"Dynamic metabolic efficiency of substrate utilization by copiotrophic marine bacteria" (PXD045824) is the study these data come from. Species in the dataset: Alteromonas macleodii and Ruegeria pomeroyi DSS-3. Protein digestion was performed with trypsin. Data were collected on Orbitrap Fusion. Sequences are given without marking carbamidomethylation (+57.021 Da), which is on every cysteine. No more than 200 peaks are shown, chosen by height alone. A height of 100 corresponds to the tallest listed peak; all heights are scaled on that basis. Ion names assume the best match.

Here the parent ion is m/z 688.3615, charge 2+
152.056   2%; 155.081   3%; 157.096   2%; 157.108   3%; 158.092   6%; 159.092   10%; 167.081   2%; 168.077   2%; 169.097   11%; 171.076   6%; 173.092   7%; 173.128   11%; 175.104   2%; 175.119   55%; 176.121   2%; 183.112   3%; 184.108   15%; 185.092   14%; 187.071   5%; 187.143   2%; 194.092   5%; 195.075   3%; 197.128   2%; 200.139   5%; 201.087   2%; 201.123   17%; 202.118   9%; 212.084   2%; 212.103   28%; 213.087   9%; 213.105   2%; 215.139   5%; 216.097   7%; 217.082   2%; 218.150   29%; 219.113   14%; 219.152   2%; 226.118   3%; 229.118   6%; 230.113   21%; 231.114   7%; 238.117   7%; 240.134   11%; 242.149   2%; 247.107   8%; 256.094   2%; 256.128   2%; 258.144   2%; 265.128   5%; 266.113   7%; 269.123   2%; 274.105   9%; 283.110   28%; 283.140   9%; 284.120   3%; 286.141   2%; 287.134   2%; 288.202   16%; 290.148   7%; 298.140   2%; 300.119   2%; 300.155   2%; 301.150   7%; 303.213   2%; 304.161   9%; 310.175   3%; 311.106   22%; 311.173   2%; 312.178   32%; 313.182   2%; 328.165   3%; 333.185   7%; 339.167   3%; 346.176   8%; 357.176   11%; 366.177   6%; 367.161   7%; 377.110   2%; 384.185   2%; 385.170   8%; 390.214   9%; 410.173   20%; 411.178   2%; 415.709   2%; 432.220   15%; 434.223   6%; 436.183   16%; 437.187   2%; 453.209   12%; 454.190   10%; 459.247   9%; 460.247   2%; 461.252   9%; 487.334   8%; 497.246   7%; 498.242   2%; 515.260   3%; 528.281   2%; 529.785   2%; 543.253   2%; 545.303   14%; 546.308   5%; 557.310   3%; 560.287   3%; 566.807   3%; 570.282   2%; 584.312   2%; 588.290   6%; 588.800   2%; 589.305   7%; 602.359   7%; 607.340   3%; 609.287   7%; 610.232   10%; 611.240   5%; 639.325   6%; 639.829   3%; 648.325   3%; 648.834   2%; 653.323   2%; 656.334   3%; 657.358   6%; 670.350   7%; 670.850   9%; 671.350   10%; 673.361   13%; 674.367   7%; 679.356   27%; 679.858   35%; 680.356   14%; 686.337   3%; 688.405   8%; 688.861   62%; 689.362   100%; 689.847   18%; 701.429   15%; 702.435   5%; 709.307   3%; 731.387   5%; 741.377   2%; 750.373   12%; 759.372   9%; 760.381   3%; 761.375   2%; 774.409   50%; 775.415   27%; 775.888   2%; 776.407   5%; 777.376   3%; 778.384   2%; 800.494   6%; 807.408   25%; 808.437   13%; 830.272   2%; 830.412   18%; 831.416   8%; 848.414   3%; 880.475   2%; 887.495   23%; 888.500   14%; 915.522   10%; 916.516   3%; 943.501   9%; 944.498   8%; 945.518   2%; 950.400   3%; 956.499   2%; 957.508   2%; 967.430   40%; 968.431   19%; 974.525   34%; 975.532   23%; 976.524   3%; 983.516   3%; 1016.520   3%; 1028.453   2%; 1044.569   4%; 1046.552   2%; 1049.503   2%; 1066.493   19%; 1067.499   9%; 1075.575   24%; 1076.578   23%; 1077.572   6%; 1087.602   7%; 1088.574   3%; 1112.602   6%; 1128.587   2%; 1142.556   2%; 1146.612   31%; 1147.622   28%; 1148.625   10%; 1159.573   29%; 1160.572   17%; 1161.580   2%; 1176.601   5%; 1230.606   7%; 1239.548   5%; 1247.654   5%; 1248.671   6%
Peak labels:
mz,ion
175.12,y1
774.41,y6
679.86,precursor-H2O++ iso1
974.53,y8
1146.61,y10
212.10,b2-H2O
1147.62,y10 iso1
775.42,y6 iso1
679.36,precursor-H2O++
1075.58,y9
1076.58,y9 iso1
975.53,y8 iso1
887.50,y7
230.11,b2
432.22,y3
680.36,precursor-H2O++ iso2
888.50,y7 iso1
545.30,y4
673.36,y5
1148.63,y10 iso2
283.14,b3-H2O
213.09,b2-NH3
304.16,y2
202.12,a2
385.17,b4-NH3
301.15,b3
674.37,y5 iso1
1077.57,y9 iso2
158.09,y1-NH3
546.31,y4 iso1
1247.65,y11
686.34,b7-NH3
656.33,y5-NH3
157.11,y1-H2O
213.11,b2-H2O iso1
176.12,y1 iso1
384.19,b4-H2O
528.28,y4-NH3
287.13,y2-NH3
Matches:
- QTATSLTQLQER (99%)
Modified residues: none
Molecular formula: C56H98N18O22
Theoretical neutral mass: 1374.7103 Da
Precursor error: -1.4 ppm
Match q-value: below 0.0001
Stretches of unproven order: none
Looks chimeric with: RPQDYVALTDAK (2+), giving y2 218.15, y4 434.22, b4 497.25, b6 759.37, b7 830.41, y8 880.48, b8 943.50, b10 1159.57, b11 1230.61